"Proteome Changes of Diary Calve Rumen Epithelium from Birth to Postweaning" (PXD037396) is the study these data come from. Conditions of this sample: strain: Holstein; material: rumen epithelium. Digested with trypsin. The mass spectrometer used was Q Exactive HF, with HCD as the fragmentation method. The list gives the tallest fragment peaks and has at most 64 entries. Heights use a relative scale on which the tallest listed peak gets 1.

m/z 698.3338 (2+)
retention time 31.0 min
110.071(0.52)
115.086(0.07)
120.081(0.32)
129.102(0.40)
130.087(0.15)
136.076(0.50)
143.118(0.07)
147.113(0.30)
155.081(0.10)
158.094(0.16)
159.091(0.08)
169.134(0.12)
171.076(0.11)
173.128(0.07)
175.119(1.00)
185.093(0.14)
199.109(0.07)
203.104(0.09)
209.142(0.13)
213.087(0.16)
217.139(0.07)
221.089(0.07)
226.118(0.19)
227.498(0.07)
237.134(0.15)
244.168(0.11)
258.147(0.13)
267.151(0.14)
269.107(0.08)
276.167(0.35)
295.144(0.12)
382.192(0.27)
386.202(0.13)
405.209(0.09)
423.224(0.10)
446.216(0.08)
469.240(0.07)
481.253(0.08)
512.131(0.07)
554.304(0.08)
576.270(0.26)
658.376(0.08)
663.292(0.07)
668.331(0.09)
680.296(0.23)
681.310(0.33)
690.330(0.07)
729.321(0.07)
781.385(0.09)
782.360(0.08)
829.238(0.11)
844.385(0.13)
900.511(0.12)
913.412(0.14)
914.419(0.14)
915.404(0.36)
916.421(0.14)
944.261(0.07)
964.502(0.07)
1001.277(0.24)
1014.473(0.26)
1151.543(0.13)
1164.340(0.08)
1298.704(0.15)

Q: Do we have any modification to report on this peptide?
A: No, none.

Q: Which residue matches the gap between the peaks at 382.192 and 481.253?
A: The two peaks differ by 99.061; this matches valine (V), residue mass 99.068.

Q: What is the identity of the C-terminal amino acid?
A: Lysine (K).

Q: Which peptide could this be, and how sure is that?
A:
* LMHVAYEEFEK (0.99)

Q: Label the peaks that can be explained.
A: immonium H = 110.071; immonium F = 120.081; y1-H2O = 129.102; y1-NH3 = 130.087; immonium Y = 136.076; y1 = 147.113; a2 = 217.139; y2-H2O = 258.147; b3 = 382.192; y3-H2O = 405.209; y3 = 423.224; b4 = 481.253; y9 2+ = 576.270; y5-H2O = 663.292; y5 = 681.310; y6 = 844.385; y7 = 915.404; y8 = 1014.473; y9 = 1151.543

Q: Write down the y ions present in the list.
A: y1, y3, y5, y6, y7, y8 and y9.

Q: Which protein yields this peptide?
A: Cytoplasmic dynein 1 heavy chain 1 (DYNC1H1, E1BDX8), residues 400 to 410.

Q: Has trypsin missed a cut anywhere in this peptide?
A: No, none.